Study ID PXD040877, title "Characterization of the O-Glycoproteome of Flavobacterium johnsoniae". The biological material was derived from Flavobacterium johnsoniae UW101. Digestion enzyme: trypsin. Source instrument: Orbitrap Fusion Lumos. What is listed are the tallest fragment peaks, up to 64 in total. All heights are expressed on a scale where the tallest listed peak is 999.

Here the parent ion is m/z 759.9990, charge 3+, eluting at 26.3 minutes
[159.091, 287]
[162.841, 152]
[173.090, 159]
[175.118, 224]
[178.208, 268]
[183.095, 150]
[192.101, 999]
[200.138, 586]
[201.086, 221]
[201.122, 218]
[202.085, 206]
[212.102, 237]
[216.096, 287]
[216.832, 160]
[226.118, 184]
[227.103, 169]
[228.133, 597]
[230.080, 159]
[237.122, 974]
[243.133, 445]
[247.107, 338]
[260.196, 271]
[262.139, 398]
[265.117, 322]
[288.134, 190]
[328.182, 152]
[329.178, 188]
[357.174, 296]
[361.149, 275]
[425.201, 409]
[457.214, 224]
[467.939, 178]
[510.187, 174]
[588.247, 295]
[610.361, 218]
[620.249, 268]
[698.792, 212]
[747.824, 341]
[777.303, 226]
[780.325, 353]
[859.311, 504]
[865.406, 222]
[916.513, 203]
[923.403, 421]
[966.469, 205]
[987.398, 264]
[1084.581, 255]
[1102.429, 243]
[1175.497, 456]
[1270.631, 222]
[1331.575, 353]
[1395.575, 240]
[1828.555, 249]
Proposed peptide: YTNLEVYGVHDKGDM(ox)DYDK
Confidence: probable
Competing matches: none
Explained intensity: 42%
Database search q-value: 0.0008
Protein: DEAD/DEAH box helicase domain protein (Fjoh_5046, A5F9R9)
Position in protein: 94-112
Precursor neutral mass: 2276.975 Da
Peak assignments:
  237.122 a2
  247.107 b2-18
  262.139 y2
  265.117 b2
  329.178 int TNL
  357.174 int NLE
  361.149 b3-18
  425.201 y3
  457.214 int YGVH
  588.247 y10-64(2+)
  620.249 y10(2+)
  859.311 y7
  865.406 b7-18
  923.403 b8-17
  987.398 y8
  1102.429 y9
  1175.497 y10-64
  1331.575 y12-64
  1395.575 y12